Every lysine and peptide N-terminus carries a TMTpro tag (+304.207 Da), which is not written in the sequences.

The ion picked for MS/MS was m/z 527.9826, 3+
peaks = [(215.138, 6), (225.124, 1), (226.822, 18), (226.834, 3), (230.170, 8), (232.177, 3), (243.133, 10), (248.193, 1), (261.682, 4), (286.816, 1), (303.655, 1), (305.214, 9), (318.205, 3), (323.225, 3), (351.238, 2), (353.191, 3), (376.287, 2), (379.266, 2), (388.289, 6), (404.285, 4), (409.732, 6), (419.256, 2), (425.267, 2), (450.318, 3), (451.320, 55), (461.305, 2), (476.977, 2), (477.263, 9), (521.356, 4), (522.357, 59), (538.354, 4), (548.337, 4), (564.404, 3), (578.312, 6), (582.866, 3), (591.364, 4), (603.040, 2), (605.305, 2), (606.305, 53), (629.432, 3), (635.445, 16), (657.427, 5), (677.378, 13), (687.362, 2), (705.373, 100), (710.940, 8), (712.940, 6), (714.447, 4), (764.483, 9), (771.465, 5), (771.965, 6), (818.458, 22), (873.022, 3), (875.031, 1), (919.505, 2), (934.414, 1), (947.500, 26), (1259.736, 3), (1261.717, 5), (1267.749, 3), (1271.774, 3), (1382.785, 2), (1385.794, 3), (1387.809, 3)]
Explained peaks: [(705.373, "b4"), (522.357, "y2"), (451.320, "y1"), (606.305, "b3"), (947.500, "b6"), (818.458, "b5"), (635.445, "y3"), (677.378, "a4"), (243.133, "internal-IE"), (305.214, "intact tag"), (764.483, "y4"), (477.263, "b2"), (215.138, "internal-IE-CO"), (578.312, "a3"), (261.682, "y2^2"), (919.505, "a6"), (687.362, "b4-H2O"), (225.124, "internal-IE-H2O")]
Best match: GDEVIELAK (99%)
Intensity explained: 71%; Cleavages seen: 7 of 8; Observed mass: 1580.926 Da; Order taken from the database: G1-D2

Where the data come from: The protease here was trypsin. MS/MS acquired on Orbitrap Fusion Lumos.